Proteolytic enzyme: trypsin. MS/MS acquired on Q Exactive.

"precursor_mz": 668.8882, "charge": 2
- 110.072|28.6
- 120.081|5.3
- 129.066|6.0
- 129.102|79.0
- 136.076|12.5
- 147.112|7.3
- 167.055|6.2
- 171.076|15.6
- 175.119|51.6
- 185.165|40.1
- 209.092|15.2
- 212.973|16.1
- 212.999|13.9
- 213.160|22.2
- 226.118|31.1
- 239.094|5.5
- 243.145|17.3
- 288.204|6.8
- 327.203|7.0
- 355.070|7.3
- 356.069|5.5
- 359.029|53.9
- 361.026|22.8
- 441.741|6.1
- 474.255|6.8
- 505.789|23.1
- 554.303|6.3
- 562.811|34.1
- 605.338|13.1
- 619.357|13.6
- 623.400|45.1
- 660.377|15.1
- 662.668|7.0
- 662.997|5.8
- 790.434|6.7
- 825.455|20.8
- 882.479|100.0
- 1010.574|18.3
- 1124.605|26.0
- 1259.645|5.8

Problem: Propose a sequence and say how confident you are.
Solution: VLNKGSDHVVLR, almost certain, 99%

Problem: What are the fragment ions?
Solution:
175.12,y1
288.20,y2
623.40,y5
825.46,y7
882.48,y8
441.74,y8²⁺
1010.57,y9
505.79,y9²⁺
1124.61,y10
562.81,y10²⁺
619.36,y11²⁺
213.16,b2
327.20,b3
554.30,y10-NH3²⁺
185.17,a2
660.38,prec-NH3²⁺
243.15,int(NK)
110.07,imm H